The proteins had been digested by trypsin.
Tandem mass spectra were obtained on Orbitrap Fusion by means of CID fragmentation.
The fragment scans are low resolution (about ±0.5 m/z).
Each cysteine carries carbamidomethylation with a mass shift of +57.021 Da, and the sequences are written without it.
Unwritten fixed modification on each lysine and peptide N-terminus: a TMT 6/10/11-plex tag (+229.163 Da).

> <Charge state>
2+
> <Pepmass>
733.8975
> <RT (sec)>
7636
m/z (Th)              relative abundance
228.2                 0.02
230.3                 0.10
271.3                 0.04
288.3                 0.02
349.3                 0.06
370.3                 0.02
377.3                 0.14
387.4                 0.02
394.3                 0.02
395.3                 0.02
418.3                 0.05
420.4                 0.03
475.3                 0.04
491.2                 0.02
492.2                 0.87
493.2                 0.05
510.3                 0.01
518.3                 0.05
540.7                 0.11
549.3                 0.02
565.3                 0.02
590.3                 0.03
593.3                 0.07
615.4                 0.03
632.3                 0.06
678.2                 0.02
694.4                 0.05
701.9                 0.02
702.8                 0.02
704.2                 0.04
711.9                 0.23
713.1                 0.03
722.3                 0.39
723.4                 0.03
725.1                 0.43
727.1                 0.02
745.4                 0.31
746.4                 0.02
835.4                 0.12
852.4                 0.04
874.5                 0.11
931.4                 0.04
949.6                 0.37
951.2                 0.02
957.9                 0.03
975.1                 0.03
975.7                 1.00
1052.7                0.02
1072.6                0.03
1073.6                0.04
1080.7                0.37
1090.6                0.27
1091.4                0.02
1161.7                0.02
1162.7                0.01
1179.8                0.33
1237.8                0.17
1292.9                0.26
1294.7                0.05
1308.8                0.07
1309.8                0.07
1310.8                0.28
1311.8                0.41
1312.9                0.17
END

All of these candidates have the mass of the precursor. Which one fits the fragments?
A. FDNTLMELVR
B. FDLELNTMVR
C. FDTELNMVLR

C, sequence FDTELNMVLR. The number of matched b and y ions is 8 for A, 5 for B and 17 for C.

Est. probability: 99%
Fragment assignments:
| m/z | ion |
|---|---|
| 271.3 | y2-NH3 |
| 288.3 | y2 |
| 349.3 | a1 |
| 370.3 | y3-NH3 |
| 377.3 | b1 |
| 387.4 | y3 |
| 492.2 | b2 |
| 493.2 | b2 13C |
| 518.3 | y4 |
| 593.3 | b3 |
| 615.4 | y5-NH3 |
| 632.3 | y5 |
| 694.4 | a4 |
| 722.3 | b4 |
| 723.4 | b4 13C |
| 725.1 | precursor-H2O²⁺ |
| 745.4 | y6 |
| 746.4 | y6 13C |
| 835.4 | b5 |
| 874.5 | y7 |
| 931.4 | b6-H2O |
| 949.6 | b6 |
| 975.7 | y8 |
| 1072.6 | y9-H2O |
| 1073.6 | y9-NH3 |
| 1080.7 | b7 |
| 1090.6 | y9 |
| 1161.7 | b8-H2O |
| 1179.8 | b8 |
| 1292.9 | b9 |